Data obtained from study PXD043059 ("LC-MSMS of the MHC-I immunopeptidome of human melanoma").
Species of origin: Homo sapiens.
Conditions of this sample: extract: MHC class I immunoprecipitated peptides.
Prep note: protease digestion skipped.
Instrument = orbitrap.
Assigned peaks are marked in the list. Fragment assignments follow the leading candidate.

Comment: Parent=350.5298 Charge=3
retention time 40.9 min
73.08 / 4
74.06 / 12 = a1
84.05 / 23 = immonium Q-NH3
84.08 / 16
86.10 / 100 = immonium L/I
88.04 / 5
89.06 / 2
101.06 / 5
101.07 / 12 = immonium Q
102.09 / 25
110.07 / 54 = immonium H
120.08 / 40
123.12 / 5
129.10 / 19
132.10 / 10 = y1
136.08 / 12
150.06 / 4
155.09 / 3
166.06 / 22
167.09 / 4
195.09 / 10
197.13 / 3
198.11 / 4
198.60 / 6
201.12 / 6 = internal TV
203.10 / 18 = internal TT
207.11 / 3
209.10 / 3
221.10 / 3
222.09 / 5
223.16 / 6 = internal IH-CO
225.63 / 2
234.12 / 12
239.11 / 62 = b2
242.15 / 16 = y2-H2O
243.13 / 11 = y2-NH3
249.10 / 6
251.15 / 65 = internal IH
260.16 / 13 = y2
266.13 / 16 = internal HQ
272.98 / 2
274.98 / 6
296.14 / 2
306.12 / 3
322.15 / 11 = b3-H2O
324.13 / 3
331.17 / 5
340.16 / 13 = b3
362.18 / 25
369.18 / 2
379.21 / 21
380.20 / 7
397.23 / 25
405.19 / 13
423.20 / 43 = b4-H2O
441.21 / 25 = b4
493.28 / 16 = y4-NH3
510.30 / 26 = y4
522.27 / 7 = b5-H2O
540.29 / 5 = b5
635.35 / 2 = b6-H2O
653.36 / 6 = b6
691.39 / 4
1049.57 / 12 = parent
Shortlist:
1. THTTVIHQL, 99%
PTMs: none
Elemental formula: C46H76N14O14
Monoisotopic mass: 1048.5665 Da
Precursor error: +1.0 ppm
Share of listed intensity explained: 63%
From protein: LETM1 domain-containing protein 1 (LETMD1, Q6P1Q0)
Species: Homo sapiens
Precursor neutral mass: 1048.568 Da